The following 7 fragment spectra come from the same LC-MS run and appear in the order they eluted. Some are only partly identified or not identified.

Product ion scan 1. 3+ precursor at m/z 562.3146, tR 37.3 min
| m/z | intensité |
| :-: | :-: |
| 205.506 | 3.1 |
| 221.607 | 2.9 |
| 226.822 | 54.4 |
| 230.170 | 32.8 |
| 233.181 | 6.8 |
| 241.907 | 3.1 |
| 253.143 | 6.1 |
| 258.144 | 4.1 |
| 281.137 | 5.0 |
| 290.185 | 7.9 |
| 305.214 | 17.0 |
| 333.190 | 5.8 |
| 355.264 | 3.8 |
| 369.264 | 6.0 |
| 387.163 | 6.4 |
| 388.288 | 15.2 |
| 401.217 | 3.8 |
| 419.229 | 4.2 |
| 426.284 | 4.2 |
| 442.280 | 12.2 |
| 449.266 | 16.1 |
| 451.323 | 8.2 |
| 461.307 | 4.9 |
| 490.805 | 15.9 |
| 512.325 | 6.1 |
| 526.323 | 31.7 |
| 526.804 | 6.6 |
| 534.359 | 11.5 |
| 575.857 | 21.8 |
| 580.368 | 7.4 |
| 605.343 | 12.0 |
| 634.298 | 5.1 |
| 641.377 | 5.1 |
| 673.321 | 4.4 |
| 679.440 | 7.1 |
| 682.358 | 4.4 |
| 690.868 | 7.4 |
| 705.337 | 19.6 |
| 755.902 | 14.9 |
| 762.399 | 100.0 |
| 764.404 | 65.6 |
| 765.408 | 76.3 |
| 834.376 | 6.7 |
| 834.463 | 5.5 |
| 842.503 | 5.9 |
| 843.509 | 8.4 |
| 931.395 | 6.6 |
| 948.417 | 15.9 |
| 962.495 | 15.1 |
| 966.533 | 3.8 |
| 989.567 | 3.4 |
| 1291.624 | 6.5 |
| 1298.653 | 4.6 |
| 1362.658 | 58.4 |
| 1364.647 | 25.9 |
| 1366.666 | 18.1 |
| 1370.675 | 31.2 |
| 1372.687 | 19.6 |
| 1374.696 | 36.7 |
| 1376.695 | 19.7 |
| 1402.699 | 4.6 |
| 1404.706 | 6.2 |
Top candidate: [TMTpro]-K[TMTpro]NEAVMNDR
Conf.: confident
Precursor mass error: -0.2 ppm
Explained intensity: 17%
Species: Bdellovibrio bacteriovorus
Annotated peaks: 634.298 y5+; 705.337 y6+; 834.376 y7+; 948.417 y8+; 369.264 b1++; 426.284 b2++; 490.805 b3++; 526.323 b4++; 575.857 b5++; 641.377 b6++; 387.163 y3-NH3+; 931.395 y8-NH3+; 305.214 tag ion

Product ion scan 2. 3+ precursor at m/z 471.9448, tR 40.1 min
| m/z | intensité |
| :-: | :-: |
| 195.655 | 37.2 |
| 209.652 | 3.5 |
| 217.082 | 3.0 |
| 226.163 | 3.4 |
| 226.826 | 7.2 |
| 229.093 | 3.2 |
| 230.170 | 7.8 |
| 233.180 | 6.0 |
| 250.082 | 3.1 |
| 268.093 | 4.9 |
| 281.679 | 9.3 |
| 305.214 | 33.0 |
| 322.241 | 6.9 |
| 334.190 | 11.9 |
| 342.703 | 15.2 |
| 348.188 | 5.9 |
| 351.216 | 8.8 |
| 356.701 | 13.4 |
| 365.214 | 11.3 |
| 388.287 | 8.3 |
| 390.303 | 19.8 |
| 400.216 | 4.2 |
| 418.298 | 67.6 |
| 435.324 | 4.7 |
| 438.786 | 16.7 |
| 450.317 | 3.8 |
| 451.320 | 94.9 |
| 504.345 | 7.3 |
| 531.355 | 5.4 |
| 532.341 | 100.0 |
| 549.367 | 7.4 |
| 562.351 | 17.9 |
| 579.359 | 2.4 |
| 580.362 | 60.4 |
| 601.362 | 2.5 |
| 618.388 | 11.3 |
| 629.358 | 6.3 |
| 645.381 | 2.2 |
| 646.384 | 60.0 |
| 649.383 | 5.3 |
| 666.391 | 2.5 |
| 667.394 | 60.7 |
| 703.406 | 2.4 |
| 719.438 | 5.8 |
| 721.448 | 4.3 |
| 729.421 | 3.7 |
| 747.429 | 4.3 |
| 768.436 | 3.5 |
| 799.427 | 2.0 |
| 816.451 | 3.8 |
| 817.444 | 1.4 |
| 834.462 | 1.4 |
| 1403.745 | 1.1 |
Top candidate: [TMTpro]-INNTSEK[TMTpro]
Conf.: confident
Precursor mass error: +0.4 ppm
Explained intensity: 73%
Species: Bdellovibrio bacteriovorus
Annotated peaks: 451.320 y1+; 226.163 y1++; 580.362 y2+; 667.394 y3+; 768.436 y4+; 418.298 b1+; 532.341 b2+; 646.384 b3+; 747.429 b4+; 834.462 b5+; 562.351 y2-H2O+; 281.679 y2-H2O++; 649.383 y3-H2O+; 629.358 b3-NH3+; 729.421 b4-H2O+; 816.451 b5-H2O+; 817.444 b5-NH3+; 390.303 a1+; 504.345 a2+; 618.388 a3+; 719.438 a4+; 217.082 int. SE; 229.093 int. NN; 305.214 tag ion

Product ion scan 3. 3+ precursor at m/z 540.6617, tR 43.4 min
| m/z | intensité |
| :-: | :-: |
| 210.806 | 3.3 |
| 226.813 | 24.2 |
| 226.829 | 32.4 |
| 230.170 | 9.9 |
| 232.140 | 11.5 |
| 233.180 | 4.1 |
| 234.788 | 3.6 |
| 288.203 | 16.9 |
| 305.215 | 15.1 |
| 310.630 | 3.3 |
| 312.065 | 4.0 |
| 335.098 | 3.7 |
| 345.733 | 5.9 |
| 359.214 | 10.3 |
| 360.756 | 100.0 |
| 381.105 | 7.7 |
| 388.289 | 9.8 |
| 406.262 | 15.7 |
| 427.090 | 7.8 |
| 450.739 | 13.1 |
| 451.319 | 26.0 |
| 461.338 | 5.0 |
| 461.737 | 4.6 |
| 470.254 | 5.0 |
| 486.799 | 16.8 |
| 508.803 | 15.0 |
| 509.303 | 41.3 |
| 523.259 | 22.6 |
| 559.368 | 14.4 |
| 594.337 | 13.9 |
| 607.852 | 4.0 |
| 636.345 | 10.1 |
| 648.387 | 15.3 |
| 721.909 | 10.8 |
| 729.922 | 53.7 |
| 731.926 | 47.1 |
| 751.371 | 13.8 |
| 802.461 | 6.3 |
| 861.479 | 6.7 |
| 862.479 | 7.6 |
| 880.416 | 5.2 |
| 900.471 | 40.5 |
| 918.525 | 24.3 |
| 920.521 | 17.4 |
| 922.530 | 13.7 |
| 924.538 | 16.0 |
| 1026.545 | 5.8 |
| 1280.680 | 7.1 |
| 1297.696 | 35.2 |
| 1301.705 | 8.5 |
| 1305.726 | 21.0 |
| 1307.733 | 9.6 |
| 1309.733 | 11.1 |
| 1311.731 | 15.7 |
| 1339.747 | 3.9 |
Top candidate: [TMTpro]-TIEHDLRK[TMTpro]
Conf.: likely
Annotated peaks: 451.319 y1+; 360.756 y3++; 486.799 y5++; 406.262 b1+; 648.387 b3+; 900.471 b5+; 450.739 b5++; 305.215 tag ion

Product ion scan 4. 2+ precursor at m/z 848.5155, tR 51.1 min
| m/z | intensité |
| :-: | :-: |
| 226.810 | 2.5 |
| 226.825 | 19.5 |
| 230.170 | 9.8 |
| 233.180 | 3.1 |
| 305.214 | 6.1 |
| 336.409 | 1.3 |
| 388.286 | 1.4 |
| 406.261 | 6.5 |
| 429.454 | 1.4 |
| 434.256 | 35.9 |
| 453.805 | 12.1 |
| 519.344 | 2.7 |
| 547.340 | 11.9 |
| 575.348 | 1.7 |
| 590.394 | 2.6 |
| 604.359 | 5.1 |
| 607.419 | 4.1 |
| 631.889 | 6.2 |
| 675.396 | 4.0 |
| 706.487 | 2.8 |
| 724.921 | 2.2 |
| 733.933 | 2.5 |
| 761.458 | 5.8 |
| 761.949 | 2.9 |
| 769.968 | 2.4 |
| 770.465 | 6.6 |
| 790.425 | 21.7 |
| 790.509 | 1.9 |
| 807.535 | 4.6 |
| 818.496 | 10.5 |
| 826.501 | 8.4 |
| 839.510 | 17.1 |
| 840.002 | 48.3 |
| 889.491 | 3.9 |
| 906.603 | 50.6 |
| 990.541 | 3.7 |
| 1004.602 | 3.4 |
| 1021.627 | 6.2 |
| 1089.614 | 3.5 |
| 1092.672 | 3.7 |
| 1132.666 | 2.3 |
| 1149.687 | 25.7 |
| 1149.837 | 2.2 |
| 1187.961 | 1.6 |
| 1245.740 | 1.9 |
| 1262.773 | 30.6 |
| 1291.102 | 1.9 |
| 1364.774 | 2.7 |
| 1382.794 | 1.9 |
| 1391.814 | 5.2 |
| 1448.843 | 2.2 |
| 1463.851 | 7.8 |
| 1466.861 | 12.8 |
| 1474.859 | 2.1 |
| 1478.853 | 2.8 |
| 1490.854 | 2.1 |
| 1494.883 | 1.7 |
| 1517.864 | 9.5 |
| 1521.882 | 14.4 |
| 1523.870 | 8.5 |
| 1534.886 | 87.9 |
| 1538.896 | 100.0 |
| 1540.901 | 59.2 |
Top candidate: [TMTpro]-EIGADVTVK[TMTpro]R
Conf.: confident
Precursor mass error: -0.7 ppm
Explained intensity: 46%
Species: Bdellovibrio bacteriovorus
Annotated peaks: 607.419 y2+; 706.487 y3+; 807.535 y4+; 906.603 y5+; 453.805 y5++; 1021.627 y6+; 1092.672 y7+; 1149.687 y8+; 575.348 y8++; 1262.773 y9+; 631.889 y9++; 434.256 b1+; 547.340 b2+; 604.359 b3+; 675.396 b4+; 790.425 b5+; 889.491 b6+; 990.541 b7+; 1089.614 b8+; 761.458 b9++; 590.394 y2-NH3+; 790.509 y4-NH3+; 1004.602 y6-NH3+; 1132.666 y8-NH3+; 1245.740 y9-NH3+; 406.261 a1+; 519.344 a2+; 839.510 precursor-H2O++; 840.002 precursor-NH3++; 305.214 tag ion

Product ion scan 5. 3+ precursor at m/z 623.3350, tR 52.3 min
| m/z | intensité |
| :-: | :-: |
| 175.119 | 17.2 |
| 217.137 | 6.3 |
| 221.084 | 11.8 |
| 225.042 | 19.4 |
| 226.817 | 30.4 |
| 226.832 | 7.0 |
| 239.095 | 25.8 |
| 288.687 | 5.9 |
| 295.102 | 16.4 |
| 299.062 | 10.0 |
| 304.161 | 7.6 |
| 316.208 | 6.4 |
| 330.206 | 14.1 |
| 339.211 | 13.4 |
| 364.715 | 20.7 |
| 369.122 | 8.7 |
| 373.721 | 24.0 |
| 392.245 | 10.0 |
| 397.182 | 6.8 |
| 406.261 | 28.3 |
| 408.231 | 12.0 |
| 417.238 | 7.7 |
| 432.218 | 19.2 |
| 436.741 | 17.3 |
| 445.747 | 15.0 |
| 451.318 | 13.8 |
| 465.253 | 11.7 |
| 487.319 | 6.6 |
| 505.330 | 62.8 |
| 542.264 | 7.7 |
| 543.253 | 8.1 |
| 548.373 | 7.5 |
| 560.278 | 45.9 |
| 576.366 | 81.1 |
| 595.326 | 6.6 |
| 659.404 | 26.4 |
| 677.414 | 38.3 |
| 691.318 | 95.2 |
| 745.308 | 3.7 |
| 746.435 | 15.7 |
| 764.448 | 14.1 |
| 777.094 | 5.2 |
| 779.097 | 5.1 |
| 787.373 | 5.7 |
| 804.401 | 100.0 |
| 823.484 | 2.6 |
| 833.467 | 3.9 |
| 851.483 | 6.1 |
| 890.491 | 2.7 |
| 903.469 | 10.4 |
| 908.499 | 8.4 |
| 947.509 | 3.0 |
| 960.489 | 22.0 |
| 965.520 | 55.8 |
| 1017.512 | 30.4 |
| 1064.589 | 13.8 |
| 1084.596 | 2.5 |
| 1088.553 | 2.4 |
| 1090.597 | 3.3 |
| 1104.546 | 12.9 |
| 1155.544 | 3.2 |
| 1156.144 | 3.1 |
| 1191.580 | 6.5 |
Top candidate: [TMTpro]-TVATSSGGVLMQQER
Conf.: confident
Precursor mass error: +2.0 ppm
Explained intensity: 69%
Species: Bdellovibrio bacteriovorus
Annotated peaks: 175.119 y1+; 304.161 y2+; 432.218 y3+; 560.278 y4+; 691.318 y5+; 804.401 y6+; 903.469 y7+; 960.489 y8+; 1017.512 y9+; 1104.546 y10+; 1191.580 y11+; 406.261 b1+; 505.330 b2+; 576.366 b3+; 677.414 b4+; 764.448 b5+; 851.483 b6+; 908.499 b7+; 965.520 b8+; 1064.589 b9+; 542.264 y4-H2O+; 543.253 y4-NH3+; 787.373 y6-NH3+; 487.319 b2-H2O+; 659.404 b4-H2O+; 746.435 b5-H2O+; 833.467 b6-H2O+; 890.491 b7-H2O+; 947.509 b8-H2O+; 548.373 a3+; 823.484 a6+

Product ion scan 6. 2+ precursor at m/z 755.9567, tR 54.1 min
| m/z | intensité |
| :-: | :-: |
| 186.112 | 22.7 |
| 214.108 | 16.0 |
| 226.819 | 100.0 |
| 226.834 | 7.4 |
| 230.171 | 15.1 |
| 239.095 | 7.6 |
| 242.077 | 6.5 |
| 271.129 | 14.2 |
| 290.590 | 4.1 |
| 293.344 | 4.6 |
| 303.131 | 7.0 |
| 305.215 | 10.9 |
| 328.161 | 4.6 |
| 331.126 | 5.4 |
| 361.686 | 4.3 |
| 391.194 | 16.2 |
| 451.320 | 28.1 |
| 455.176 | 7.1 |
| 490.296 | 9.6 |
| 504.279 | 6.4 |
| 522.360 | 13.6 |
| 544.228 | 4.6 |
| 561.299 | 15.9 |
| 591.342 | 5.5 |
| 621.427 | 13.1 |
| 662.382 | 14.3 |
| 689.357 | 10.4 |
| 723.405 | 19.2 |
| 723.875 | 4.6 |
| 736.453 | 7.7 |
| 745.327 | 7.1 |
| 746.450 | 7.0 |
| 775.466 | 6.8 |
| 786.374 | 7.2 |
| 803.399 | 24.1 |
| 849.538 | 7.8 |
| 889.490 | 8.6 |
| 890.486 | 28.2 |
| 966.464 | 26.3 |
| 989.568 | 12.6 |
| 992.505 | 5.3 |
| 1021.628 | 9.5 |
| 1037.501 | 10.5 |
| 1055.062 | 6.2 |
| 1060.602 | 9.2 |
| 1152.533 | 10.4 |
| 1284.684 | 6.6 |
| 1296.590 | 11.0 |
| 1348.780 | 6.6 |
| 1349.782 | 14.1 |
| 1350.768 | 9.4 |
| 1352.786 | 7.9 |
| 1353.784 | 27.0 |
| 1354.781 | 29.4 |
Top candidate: [TMTpro]-GQTALDVAK[TMTpro]
Conf.: confident
Precursor mass error: -1.5 ppm
Explained intensity: 25%
Species: Bdellovibrio bacteriovorus
Annotated peaks: 451.320 y1+; 522.360 y2+; 621.427 y3+; 736.453 y4+; 849.538 y5+; 1021.628 y7+; 490.296 b2+; 591.342 b3+; 662.382 b4+; 775.466 b5+; 890.486 b6+; 989.568 b7+; 1060.602 b8+; 305.215 tag ion

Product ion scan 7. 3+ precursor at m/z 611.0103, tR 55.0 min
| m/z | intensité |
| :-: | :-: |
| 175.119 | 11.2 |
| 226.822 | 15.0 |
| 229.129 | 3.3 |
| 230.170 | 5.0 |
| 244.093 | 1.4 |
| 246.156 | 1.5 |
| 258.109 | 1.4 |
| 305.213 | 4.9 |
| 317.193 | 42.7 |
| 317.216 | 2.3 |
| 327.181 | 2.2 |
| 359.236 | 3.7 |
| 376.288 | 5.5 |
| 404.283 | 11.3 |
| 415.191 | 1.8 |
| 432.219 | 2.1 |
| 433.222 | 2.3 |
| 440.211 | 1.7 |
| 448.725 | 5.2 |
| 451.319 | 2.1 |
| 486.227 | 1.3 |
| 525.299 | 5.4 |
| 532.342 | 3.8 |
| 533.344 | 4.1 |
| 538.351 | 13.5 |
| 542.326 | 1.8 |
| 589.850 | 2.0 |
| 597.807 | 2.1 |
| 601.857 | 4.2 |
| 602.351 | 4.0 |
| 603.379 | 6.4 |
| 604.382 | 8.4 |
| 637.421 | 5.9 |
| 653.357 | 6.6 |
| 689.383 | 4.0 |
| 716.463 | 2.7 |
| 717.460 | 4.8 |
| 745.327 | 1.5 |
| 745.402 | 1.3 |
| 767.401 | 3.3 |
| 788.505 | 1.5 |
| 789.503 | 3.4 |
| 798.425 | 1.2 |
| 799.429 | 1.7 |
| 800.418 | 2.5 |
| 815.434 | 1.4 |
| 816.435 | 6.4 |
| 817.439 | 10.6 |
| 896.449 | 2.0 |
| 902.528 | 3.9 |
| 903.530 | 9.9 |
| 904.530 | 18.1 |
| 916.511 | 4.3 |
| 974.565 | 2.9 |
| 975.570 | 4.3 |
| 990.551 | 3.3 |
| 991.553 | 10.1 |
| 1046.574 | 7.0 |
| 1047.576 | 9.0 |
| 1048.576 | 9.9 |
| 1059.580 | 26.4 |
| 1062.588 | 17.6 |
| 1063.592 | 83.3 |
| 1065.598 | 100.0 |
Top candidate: [TMTpro]-GYQNEANLVSK[TMTpro]
Conf.: probable
Precursor mass error: -2.3 ppm
Explained intensity: 8%
Species: Bdellovibrio bacteriovorus
Annotated peaks: 451.319 y1+; 538.351 y2+; 637.421 y3+; 525.299 b2+; 653.357 b3+; 767.401 b4+; 896.449 b5+; 305.213 tag ion
Probable co-eluting peptide: [TMTpro]-VQALADAAR, 2+, precursor 609.86. Ions: 175.119 y1+; 246.156 y2+; 317.193 y3+; 432.219 y4+; 532.342 b2+; 603.379 b3+; 716.463 b4+; 815.434 y8+; 902.528 b6+

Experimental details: The sample derives from Bdellovibrio bacteriovorus HD100. Recorded for this sample: strain: HD100 and K-12 MG1655; material: cell pellet; genotype: wild type; medium: Ca/HEPES buffer. Digestion enzyme: trypsin. The data come from Orbitrap Fusion Lumos.